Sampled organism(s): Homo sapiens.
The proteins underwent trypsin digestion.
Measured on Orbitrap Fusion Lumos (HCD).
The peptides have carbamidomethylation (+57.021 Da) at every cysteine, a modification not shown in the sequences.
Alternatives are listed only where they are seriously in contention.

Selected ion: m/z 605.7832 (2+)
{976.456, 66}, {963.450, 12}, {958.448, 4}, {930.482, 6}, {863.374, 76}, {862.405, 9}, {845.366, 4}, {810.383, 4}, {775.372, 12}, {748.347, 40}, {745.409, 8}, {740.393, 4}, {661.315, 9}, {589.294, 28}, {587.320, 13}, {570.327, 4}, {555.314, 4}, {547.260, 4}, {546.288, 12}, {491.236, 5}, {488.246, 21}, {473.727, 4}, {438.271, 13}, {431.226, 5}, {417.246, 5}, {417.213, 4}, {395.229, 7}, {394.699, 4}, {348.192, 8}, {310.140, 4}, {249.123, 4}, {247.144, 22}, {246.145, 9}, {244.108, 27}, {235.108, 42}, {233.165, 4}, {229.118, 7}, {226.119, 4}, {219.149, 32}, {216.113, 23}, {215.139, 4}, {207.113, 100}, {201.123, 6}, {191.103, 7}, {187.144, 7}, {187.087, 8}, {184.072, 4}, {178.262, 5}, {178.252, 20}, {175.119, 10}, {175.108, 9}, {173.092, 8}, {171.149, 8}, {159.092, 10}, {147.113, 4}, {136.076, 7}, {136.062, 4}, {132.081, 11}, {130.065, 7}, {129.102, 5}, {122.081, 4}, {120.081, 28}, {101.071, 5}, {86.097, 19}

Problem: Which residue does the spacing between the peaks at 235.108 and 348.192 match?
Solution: The step is 113.084; leucine or isoleucine (L/I) has residue mass 113.084 and matches it.

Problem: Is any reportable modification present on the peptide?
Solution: No, there is none to report.

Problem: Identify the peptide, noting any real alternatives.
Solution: SFLDSDELER (confidence 0.99)

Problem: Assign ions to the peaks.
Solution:
y1: 175.119
y3: 417.246
y4: 546.288
y5: 661.315
y6: 748.347
y7: 863.374
y8: 976.456
b2: 235.108
b3: 348.192
y7-H2O: 845.366
y8-H2O: 958.448
a2: 207.113
int(LD-CO): 201.123
int(LD): 229.118
Imm-L/I: 86.097
Imm-F: 120.081

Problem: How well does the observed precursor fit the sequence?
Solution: The calculated m/z equals 605.7829; accordingly, the error equals +0.4 ppm.

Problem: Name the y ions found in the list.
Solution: y1, y3, y4, y5, y6, y7 and y8.

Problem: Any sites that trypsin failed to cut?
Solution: Missed cleavages: none.

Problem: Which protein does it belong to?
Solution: RNA-binding protein 39 (RBM39, Q14498), residues 337 to 346.